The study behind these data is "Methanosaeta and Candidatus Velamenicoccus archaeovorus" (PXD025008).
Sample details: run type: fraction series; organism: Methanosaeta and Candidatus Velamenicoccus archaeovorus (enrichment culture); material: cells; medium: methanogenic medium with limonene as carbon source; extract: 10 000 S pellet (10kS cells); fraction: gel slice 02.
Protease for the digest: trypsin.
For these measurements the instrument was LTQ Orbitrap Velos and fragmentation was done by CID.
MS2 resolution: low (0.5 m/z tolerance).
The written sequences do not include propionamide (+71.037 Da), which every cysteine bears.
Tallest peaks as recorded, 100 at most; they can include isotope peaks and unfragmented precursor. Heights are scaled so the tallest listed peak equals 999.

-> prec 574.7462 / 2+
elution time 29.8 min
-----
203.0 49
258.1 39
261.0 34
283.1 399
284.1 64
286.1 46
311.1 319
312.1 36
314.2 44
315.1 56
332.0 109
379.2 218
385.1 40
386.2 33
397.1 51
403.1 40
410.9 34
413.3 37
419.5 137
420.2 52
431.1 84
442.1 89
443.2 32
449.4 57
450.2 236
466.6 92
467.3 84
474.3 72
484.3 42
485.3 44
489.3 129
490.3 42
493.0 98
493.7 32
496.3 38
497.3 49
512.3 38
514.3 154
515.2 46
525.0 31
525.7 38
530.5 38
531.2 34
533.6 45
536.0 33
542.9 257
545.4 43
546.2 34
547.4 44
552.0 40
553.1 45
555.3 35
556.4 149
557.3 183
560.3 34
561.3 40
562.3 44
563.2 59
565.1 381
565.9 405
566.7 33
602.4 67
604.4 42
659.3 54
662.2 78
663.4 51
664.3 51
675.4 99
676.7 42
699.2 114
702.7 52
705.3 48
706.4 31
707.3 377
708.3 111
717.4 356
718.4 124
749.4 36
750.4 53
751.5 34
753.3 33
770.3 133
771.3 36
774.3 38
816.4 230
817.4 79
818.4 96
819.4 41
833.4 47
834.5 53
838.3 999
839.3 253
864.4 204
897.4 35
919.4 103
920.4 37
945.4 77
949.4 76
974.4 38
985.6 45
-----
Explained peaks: 838.3 y7 | 565.9 precursor-18(2+) | 283.1 a2 | 707.3 y6 | 311.1 b2 | 839.3 y7 13C | 450.2 y4 | 379.2 y3 | 770.3 b6 | 699.2 b5 | 708.3 y6 13C | 442.1 b3 | 974.4 b8 | 771.3 b6 13C | 753.3 b6-17 | 443.2 b3 13C
Proposed sequence: YFMEQAGM(+15.99)R (99%)
Mods: oxidation on M8 | Elemental formula: C49H73N13O15S2 | Intensity explained: 39% | Cleavages seen: 5 of 8 | Order taken from the database: Y1-F2, E4-Q5, G7-M8